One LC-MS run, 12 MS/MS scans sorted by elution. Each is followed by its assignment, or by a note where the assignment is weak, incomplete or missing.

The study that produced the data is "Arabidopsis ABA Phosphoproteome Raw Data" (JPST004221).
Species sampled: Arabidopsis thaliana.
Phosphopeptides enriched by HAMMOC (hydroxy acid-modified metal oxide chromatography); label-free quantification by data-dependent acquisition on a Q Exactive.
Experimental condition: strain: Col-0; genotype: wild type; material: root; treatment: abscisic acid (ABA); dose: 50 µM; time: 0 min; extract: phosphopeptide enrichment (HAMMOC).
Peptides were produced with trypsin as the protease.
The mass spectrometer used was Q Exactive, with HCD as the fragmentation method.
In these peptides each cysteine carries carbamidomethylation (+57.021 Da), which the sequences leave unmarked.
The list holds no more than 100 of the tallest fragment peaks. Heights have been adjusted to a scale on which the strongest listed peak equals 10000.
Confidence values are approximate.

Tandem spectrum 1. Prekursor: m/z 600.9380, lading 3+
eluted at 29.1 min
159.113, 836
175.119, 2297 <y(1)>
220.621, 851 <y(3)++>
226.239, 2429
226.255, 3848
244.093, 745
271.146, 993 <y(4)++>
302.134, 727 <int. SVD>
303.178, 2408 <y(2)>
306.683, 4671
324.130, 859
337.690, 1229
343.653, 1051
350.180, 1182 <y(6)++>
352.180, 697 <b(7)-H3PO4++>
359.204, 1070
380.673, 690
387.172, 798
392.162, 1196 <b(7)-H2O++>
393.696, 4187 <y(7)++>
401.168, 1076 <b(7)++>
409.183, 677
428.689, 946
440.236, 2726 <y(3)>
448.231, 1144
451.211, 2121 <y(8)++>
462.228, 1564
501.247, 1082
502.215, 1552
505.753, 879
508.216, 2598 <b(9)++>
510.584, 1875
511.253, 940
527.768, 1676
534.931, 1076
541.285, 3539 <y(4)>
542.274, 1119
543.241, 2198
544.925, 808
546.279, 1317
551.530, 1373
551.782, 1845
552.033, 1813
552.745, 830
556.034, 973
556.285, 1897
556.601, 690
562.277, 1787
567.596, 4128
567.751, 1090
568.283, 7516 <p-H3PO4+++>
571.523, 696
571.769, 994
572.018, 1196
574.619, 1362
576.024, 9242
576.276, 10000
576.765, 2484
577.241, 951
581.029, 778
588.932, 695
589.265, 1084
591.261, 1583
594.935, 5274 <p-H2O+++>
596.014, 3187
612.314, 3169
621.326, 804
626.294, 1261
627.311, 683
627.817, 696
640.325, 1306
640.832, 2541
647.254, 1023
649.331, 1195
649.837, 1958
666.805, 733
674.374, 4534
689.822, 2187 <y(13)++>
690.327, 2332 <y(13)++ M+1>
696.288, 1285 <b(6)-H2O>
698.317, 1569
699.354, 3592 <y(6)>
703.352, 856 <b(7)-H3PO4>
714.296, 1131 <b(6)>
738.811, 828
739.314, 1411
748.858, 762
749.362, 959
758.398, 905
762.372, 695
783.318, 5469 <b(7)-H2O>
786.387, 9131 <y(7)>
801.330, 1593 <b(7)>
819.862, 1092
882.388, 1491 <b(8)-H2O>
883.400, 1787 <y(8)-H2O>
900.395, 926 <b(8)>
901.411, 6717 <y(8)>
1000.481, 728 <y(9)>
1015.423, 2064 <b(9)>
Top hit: VRS[+79.9663]GSFSVDSSATHQR (prob. 0.80); or VRSGS[+79.9663]FSVDSSATHQR (prob. 0.20)
Source protein: Phospholipid-transporting ATPase 3 (ALA3, Q9XIE6)
Organism: Arabidopsis thaliana

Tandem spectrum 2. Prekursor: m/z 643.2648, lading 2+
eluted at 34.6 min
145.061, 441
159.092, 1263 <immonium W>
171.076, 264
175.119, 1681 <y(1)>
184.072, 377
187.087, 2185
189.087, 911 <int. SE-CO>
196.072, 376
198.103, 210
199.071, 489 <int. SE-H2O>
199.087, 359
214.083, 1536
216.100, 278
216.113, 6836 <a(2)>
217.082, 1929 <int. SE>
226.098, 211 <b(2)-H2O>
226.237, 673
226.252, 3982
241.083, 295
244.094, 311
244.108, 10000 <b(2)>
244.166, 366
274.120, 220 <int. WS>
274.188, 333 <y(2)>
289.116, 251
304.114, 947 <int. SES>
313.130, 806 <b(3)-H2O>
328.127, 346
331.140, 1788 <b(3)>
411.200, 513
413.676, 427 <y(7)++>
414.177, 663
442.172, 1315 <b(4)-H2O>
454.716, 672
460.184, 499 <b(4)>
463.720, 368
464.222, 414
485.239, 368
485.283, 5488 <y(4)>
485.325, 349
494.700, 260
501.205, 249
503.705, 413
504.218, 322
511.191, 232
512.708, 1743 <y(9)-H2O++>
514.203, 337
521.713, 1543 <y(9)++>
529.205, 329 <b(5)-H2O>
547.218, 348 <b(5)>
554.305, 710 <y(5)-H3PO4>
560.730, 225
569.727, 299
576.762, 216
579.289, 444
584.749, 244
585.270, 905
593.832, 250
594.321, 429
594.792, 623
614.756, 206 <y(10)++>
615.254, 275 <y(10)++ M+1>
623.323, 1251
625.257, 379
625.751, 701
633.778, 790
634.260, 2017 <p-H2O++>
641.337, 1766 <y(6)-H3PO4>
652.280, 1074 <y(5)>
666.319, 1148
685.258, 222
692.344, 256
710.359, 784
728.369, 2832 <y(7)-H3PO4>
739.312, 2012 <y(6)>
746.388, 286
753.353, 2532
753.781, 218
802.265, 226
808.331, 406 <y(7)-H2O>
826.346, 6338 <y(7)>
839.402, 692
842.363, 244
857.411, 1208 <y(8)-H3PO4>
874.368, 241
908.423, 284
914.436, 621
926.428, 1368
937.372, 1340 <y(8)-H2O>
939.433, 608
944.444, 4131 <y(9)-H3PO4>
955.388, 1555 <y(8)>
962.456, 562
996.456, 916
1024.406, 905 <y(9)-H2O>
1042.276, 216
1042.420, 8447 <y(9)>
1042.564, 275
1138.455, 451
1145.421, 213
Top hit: GWSESSS[+79.9663]PNVR (prob. 0.99)
Elemental formula: C50H77N16O22P
Error: +1.1 ppm
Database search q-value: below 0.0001

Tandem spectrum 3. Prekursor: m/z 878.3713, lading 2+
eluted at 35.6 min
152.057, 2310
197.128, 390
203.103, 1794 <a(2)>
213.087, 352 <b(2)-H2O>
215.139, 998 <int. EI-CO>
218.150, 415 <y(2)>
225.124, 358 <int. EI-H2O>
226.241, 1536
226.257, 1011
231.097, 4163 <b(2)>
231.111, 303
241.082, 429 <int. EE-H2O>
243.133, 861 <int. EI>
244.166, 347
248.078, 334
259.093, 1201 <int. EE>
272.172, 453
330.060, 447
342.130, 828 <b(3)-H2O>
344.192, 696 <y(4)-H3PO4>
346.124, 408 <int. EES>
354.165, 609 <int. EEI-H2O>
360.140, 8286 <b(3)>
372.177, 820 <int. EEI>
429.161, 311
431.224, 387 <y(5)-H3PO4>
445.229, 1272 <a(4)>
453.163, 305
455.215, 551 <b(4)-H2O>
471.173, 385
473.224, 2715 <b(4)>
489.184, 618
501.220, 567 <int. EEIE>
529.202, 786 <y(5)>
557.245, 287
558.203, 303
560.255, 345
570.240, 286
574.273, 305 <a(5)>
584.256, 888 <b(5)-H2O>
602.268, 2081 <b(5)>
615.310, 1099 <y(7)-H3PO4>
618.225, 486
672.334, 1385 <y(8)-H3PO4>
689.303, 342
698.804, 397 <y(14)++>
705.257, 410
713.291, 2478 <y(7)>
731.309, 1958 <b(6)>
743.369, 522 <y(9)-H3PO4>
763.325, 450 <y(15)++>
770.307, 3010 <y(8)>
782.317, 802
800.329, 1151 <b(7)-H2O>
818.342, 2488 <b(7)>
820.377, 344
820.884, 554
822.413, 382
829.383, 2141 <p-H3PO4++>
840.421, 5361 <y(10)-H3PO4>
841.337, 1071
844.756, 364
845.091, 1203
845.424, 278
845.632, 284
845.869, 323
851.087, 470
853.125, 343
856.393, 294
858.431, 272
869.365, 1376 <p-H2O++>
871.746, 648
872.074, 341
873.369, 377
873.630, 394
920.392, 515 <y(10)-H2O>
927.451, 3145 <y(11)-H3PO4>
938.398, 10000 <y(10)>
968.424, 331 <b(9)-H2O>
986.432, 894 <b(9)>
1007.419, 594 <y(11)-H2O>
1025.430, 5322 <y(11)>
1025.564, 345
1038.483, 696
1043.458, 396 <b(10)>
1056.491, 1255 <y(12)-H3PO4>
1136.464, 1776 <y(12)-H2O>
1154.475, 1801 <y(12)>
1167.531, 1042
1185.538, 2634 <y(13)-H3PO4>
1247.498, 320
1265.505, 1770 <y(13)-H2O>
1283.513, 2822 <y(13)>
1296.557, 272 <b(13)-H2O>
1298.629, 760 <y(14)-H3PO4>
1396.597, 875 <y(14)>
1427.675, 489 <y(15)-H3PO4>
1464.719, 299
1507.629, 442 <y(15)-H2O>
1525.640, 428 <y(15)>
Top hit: TEEIEESPAGPSSGS[+79.9663]AK (prob. 0.90); or TEEIEESPAGPSS[+79.9663]GSAK (prob. 0.10)
Elemental formula: C68H111N18O34P
Error: +1.9 ppm
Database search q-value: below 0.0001

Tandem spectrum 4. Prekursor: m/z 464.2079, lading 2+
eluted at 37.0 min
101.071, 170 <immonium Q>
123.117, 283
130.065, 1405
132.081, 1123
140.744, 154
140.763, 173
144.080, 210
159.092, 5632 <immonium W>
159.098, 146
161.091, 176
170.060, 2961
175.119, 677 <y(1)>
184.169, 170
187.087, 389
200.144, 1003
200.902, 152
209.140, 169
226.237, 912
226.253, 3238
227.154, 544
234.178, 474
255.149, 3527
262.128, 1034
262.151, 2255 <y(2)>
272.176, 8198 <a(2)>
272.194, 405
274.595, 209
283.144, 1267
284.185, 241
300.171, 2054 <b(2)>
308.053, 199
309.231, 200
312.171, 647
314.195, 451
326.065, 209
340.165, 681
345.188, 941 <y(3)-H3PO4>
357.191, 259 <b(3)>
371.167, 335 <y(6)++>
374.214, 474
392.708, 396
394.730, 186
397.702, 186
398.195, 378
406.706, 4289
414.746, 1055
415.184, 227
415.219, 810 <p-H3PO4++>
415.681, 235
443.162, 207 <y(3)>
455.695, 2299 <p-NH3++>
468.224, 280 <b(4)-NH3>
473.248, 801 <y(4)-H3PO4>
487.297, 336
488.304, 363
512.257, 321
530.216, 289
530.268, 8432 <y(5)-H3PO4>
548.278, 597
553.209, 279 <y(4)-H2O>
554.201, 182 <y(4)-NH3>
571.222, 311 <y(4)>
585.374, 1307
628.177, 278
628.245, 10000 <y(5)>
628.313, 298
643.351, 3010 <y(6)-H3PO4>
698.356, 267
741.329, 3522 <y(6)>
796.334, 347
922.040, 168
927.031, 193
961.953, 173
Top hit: WLGQT[+79.9663]SR (prob. 0.90); or WLGQTS[+79.9663]R (prob. 0.05)
Elemental formula: C37H59N12O14P
Error: +0.1 ppm
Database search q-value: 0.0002

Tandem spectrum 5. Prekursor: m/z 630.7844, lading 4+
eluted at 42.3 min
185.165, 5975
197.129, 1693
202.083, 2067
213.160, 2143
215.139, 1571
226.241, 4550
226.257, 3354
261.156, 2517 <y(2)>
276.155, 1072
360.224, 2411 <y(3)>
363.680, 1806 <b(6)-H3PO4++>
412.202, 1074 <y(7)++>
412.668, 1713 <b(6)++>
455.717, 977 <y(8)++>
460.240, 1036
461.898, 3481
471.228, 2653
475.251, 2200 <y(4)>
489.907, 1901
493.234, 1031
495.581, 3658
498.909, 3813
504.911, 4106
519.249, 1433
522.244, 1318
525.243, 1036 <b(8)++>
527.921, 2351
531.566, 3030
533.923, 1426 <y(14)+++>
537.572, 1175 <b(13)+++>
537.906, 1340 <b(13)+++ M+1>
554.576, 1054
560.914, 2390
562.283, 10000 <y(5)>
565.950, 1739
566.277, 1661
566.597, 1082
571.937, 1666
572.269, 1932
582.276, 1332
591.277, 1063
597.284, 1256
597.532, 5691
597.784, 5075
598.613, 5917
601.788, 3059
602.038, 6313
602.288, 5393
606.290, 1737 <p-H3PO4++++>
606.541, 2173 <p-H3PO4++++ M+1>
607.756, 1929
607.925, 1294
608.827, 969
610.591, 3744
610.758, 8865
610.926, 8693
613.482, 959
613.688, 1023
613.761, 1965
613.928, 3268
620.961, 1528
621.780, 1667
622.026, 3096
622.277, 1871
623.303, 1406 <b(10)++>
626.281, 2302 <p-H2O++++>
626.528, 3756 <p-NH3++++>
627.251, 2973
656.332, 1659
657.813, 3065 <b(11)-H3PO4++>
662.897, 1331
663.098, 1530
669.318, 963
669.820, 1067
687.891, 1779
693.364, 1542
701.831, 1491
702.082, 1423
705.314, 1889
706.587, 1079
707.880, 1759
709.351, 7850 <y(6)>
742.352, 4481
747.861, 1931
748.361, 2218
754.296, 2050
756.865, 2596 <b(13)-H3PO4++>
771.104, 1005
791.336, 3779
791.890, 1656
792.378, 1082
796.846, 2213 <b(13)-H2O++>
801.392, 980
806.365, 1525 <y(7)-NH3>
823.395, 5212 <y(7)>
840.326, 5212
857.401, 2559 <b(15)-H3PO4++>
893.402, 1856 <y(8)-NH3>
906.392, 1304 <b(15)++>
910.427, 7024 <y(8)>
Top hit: KDEQRS[+79.9663]PKPVS[+79.9663]PTSNFSDVNK (prob. 0.98)
Elemental formula: C100H164N30O42P2
Error: -0.4 ppm
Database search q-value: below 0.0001

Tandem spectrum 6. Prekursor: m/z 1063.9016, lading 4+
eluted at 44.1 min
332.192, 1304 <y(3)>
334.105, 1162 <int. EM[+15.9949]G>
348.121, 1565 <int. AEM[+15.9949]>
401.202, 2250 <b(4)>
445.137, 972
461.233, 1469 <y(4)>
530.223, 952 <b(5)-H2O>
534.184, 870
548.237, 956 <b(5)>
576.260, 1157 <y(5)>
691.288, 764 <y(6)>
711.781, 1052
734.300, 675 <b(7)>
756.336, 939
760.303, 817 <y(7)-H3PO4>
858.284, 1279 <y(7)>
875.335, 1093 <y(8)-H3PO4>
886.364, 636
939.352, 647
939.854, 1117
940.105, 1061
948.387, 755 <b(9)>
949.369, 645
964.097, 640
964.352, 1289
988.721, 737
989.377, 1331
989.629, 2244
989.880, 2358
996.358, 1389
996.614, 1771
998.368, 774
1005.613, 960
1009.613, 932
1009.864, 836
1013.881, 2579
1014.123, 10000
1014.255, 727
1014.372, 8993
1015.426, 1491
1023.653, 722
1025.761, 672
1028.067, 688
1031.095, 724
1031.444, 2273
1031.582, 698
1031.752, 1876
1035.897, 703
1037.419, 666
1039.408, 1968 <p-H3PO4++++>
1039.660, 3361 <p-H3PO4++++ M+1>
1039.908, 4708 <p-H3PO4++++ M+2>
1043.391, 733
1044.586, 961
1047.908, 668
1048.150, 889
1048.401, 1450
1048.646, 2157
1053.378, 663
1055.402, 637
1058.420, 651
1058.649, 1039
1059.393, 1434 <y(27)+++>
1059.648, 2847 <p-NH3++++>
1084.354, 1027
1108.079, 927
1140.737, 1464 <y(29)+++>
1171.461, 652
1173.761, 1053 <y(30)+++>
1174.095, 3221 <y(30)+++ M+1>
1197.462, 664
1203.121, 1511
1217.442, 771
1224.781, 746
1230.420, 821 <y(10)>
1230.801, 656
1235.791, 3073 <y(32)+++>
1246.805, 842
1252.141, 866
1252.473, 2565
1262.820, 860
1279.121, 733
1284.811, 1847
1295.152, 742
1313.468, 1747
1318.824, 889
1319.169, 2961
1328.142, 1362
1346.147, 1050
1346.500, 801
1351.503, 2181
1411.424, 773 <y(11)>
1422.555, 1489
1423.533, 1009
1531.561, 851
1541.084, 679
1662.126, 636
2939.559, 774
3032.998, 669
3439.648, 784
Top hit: SIAEM[+15.9949]GEVDEDSESSAKEEEKTEEADT[+79.9663]EQDS[+79.9663]DDENAK (prob. 0.65); or SIAEM[+15.9949]GEVDEDS[+79.9663]ESSAKEEEKTEEADTEQDS[+79.9663]DDENAK (prob. 0.05); or SIAEM[+15.9949]GEVDEDSES[+79.9663]SAKEEEKTEEADTEQDS[+79.9663]DDENAK (prob. 0.05); or SIAEM[+15.9949]GEVDEDSESS[+79.9663]AKEEEKTEEADTEQDS[+79.9663]DDENAK (prob. 0.05)

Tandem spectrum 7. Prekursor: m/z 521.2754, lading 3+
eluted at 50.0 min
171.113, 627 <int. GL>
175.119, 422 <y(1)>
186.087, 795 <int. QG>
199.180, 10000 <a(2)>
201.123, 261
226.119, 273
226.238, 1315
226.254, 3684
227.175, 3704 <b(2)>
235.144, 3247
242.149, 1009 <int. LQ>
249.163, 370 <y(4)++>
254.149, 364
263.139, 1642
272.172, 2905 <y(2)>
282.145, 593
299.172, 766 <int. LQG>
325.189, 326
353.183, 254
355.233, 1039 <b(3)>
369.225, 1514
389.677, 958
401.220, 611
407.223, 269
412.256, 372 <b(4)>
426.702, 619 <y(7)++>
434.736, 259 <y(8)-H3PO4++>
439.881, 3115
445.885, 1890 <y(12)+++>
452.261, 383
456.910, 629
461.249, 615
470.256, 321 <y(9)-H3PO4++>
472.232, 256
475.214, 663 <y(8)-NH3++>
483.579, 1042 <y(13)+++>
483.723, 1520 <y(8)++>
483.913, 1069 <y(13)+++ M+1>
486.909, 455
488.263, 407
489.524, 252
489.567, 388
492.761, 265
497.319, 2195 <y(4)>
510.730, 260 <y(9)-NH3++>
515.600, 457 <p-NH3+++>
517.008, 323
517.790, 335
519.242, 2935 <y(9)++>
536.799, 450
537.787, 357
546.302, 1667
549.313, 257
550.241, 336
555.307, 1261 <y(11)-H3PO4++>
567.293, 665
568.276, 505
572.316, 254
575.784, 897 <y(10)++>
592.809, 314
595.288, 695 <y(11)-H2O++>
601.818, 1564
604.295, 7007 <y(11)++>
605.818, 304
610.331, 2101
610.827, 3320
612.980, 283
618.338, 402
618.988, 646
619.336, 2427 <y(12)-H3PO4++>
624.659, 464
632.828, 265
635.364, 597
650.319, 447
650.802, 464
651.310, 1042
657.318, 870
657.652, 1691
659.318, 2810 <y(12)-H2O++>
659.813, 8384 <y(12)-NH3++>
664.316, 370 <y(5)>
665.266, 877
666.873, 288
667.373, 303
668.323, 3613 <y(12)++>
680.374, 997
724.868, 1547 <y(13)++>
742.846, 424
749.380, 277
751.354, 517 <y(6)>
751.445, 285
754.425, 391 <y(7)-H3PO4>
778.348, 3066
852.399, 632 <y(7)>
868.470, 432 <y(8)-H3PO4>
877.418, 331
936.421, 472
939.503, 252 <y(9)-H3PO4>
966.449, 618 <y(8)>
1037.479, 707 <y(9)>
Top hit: LLQGLANTSS[+79.9663]PKPR (prob. 0.95)
Elemental formula: C64H113N20O23P
Error: +1.2 ppm
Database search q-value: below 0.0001

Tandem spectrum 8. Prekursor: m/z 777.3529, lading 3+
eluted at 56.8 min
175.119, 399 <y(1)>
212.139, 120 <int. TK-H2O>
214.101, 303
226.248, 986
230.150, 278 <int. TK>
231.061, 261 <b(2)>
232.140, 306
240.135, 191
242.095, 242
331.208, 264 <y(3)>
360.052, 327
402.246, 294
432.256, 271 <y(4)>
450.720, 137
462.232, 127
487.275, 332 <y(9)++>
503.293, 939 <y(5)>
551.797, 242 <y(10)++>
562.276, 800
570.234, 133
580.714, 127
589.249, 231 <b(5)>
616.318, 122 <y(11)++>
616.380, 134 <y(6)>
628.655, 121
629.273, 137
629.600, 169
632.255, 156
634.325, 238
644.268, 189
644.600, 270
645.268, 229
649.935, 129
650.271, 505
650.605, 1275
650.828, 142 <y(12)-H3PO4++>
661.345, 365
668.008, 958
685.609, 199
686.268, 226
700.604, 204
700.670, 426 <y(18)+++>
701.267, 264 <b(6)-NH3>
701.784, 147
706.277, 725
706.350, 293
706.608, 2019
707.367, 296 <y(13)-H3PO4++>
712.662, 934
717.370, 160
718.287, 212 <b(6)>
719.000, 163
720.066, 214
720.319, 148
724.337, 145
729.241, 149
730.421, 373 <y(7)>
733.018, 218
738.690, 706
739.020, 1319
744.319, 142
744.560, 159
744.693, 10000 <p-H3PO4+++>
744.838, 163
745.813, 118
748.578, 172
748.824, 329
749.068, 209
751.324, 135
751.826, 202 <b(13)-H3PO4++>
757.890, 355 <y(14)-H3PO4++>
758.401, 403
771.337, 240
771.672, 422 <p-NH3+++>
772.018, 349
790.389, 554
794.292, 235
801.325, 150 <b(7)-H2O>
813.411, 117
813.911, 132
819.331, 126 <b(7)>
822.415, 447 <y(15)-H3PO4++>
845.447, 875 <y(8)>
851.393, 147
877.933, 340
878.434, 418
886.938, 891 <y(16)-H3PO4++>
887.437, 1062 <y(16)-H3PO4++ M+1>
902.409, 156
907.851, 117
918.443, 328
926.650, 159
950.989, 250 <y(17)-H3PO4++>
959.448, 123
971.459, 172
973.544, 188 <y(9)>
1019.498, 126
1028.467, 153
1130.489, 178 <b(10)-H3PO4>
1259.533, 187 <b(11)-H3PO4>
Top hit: DDTKEETLS[+79.9663]EEKDNIATGVR (prob. 0.98)
Elemental formula: C91H153N26O43P
Error: +2.0 ppm
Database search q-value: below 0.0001

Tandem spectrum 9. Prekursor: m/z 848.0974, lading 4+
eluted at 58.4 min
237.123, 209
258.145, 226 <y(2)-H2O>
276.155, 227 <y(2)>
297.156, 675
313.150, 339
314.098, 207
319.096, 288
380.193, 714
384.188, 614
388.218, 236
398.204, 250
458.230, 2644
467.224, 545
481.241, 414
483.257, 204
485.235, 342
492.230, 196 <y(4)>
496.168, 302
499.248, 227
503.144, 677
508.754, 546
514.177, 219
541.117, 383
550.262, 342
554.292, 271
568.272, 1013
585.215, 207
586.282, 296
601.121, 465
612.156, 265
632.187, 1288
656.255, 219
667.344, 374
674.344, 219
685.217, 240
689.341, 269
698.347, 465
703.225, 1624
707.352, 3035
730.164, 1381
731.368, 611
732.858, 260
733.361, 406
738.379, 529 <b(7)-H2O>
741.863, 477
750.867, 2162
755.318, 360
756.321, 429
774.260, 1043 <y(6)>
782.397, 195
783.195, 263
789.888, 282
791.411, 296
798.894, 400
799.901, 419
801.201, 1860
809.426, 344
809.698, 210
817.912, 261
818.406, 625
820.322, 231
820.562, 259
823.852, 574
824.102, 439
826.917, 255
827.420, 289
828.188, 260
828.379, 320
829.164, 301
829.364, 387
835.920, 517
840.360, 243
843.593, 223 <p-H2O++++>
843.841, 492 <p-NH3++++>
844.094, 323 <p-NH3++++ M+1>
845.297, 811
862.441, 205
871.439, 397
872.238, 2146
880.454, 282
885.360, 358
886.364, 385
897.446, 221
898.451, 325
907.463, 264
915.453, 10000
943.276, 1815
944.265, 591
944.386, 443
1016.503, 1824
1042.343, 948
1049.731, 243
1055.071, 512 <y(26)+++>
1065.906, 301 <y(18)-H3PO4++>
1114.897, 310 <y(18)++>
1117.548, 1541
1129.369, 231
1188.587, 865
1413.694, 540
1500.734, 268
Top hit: LLGTQENYELGNEDEEKNERSS[+79.9663]S[+79.9663]DSEEK (prob. 0.25); or LLGTQENYELGNEDEEKNERS[+79.9663]SS[+79.9663]DSEEK (prob. 0.20)

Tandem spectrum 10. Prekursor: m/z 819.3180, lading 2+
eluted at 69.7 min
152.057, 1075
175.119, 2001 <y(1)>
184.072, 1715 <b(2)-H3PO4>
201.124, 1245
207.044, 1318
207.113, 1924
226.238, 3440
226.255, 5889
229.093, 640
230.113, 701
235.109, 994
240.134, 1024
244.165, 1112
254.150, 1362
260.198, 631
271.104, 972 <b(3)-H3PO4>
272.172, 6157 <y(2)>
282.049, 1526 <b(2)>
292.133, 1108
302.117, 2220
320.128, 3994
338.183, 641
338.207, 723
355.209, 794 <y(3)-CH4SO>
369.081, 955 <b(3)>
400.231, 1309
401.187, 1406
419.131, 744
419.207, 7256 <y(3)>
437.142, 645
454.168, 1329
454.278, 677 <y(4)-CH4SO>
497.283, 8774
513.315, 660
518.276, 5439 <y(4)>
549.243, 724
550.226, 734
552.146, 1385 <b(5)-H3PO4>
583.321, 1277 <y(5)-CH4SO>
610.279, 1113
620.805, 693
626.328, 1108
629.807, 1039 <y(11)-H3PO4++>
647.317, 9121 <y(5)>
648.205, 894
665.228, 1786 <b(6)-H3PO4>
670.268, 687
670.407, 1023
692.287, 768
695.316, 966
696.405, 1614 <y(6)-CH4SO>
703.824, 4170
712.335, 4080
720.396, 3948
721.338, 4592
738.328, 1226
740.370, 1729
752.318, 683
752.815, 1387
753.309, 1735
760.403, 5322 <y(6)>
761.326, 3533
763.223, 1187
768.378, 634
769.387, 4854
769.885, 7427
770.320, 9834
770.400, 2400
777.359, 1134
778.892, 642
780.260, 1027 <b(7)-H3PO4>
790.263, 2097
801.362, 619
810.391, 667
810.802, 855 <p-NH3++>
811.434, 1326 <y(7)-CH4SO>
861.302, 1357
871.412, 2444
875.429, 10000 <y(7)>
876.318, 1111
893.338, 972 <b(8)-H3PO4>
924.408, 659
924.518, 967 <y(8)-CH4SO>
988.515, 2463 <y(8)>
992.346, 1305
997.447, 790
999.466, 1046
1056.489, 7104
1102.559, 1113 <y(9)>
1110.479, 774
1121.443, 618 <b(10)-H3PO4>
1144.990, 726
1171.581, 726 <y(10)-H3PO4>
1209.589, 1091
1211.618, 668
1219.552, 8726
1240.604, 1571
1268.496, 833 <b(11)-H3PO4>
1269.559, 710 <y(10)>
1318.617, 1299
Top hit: S[+79.9663]NSS[+79.9663]NLDLEVM[+15.9949]PR (prob. 0.99)
Elemental formula: C59H102N18O30P2S
Error: +0.6 ppm
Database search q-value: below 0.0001

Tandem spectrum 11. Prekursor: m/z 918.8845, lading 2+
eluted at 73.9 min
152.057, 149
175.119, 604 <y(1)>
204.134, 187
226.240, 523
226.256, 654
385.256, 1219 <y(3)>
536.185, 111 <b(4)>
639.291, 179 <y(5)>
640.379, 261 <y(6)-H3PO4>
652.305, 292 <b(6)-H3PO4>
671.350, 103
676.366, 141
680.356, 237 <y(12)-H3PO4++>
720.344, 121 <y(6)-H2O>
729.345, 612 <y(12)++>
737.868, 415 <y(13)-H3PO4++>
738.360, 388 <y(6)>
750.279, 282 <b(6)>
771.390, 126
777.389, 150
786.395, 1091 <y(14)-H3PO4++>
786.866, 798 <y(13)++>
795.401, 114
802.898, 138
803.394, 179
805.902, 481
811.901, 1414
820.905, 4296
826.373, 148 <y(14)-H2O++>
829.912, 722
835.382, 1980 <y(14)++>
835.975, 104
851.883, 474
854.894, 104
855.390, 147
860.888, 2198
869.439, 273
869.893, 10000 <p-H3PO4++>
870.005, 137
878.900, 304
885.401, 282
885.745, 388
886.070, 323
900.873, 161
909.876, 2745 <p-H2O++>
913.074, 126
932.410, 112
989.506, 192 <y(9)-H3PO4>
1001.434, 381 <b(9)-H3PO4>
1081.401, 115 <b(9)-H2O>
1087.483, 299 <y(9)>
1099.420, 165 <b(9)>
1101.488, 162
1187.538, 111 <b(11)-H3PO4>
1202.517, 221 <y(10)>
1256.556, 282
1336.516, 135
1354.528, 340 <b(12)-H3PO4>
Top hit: S[+79.9663]PDRVDSFDVSS[+79.9663]PIR (prob. 0.98)
Elemental formula: C71H115N21O32P2
Error: +2.8 ppm

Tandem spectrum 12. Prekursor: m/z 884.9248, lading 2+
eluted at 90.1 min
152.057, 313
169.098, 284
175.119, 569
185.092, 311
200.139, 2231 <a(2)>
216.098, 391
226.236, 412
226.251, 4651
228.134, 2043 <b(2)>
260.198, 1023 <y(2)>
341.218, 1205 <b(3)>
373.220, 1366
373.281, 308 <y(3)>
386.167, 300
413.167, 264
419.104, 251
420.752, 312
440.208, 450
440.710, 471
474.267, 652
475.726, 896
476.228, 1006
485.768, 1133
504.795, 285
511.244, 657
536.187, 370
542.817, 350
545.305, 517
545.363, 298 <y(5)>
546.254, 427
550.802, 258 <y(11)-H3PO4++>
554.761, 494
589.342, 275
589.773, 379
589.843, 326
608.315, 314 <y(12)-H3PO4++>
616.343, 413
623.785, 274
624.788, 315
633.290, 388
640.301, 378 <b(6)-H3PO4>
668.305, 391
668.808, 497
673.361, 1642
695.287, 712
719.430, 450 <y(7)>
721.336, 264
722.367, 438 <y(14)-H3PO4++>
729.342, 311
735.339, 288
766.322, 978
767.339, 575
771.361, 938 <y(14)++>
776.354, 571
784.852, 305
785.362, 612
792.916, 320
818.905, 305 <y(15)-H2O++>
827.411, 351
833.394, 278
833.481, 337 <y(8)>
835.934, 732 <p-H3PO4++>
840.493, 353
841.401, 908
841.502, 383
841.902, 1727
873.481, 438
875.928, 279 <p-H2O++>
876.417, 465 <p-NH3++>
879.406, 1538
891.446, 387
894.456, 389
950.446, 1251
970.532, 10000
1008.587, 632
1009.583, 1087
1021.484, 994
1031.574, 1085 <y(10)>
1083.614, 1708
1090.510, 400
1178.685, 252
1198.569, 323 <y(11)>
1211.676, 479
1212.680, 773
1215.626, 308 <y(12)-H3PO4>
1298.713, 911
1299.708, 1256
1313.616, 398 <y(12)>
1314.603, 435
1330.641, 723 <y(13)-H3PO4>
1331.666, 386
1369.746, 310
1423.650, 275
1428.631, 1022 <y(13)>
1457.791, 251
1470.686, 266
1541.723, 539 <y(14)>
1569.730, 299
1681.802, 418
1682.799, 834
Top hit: NLLDDS[+79.9663]PTNSSTAILK (prob. 0.99)
Elemental formula: C71H122N19O31P
Error: +3.3 ppm
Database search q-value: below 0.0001